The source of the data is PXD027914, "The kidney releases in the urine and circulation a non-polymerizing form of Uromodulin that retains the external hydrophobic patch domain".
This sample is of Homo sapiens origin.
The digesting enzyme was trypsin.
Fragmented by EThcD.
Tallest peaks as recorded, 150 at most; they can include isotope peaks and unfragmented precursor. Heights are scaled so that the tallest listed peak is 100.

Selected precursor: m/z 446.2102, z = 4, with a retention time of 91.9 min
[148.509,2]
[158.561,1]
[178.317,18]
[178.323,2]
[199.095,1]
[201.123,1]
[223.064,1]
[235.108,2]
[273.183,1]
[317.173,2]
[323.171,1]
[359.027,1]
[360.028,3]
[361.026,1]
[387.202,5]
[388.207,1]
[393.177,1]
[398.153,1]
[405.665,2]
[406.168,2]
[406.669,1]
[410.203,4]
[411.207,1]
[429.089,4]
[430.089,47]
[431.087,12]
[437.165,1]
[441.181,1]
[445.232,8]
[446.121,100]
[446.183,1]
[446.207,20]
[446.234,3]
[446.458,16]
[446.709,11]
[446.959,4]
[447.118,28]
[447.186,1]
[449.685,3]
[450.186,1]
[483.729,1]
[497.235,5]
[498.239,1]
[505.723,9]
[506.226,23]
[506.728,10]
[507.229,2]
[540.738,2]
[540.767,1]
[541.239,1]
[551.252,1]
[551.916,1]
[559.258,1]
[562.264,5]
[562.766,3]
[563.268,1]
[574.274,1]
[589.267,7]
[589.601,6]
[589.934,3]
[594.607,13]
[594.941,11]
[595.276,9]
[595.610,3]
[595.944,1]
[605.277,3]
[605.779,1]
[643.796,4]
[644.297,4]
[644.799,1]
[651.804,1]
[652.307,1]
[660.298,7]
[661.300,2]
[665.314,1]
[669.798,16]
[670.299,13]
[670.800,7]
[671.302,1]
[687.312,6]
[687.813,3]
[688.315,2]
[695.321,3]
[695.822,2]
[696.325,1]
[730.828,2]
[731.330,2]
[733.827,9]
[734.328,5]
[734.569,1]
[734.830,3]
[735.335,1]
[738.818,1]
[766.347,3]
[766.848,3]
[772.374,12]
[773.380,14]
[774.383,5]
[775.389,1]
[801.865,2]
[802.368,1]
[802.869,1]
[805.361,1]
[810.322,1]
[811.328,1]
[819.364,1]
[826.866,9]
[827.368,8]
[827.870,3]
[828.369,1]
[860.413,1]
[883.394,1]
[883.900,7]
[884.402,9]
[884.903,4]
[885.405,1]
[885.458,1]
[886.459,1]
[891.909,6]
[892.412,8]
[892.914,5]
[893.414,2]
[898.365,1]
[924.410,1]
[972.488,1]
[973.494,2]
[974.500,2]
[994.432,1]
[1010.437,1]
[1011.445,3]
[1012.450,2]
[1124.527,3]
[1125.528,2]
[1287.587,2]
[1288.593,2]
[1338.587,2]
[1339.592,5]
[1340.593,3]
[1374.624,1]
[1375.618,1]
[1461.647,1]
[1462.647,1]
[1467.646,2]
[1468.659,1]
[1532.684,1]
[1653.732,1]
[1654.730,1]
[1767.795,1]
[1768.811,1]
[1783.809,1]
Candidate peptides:
* LYDSAFSAAHEEQWK (prob. 90%)
Molecular formula: C81H112N20O26 | Calculated monoisotopic mass: 1780.8057 Da | Bond coverage: 7 of 14 | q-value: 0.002 | Protein match: Protein fantom (RPGRIP1L, Q68CZ1) | Location: 365-379
Assigned peaks:
* 317.173 = z2
* 446.207 = precursor++++
* 446.458 = precursor++++ M+1
* 446.709 = precursor++++ M+2
* 446.959 = precursor++++ M+3
* 540.767 = c10++
* 574.274 = z4
* 594.607 = precursor+++
* 594.941 = precursor+++ M+1
* 595.276 = precursor+++ M+2
* 595.610 = precursor+++ M+3
* 605.277 = c11++
* 605.779 = c11++ M+1
* 643.796 = y11-NH3++
* 644.297 = z11++
* 644.799 = z11++ M+1
* 669.798 = c12++
* 670.299 = c12++ M+1
* 670.800 = c12++ M+2
* 671.302 = c12++ M+3
* 687.312 = y12-NH3++
* 687.813 = y12-NH3++ M+1
* 688.315 = y12-NH3++ M+2
* 733.827 = c13++
* 734.328 = c13++ M+1
* 734.830 = c13++ M+2
* 735.335 = c13++ M+3
* 766.347 = b7-H2O
* 826.866 = c14++
* 827.368 = c14++ M+1
* 827.870 = c14++ M+2
* 828.369 = c14++ M+3
* 1287.587 = z11
* 1288.593 = z11+H
* 1338.587 = c12
* 1374.624 = z12
* 1375.618 = z12+H